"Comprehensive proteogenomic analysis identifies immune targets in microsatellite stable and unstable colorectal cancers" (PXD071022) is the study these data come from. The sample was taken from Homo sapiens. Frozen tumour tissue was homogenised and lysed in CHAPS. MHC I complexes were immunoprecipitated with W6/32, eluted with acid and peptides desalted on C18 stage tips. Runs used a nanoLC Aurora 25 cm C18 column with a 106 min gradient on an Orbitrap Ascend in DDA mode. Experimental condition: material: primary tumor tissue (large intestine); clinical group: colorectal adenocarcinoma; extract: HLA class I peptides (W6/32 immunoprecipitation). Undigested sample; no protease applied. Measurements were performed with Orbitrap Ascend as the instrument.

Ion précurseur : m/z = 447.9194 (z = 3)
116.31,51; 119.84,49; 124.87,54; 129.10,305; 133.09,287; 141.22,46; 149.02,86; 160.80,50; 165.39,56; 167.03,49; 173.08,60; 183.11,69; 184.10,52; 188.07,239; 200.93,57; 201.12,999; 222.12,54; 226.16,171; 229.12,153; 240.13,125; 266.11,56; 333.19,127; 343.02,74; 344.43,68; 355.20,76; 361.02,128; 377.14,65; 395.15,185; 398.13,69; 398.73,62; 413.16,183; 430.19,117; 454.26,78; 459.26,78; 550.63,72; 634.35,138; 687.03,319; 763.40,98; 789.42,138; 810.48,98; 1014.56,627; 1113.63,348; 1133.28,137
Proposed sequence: DLVPKEVVEKW
Est. probability: 99%
Modifications: none
Elemental formula: C63H100N14O18
Intensity explained: 40%
Backbone bonds with an ion: 5 of 10
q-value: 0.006
Measured neutral mass: 1340.736 Da
Order not shown by the fragments: D1-L2, E6-E9, K10-W11
Fragment ions:
a2	201.12
b2	229.12
y2	333.19
int PKE	355.20
y7^2	459.26
y6	789.42
y8	1014.56
y9	1113.63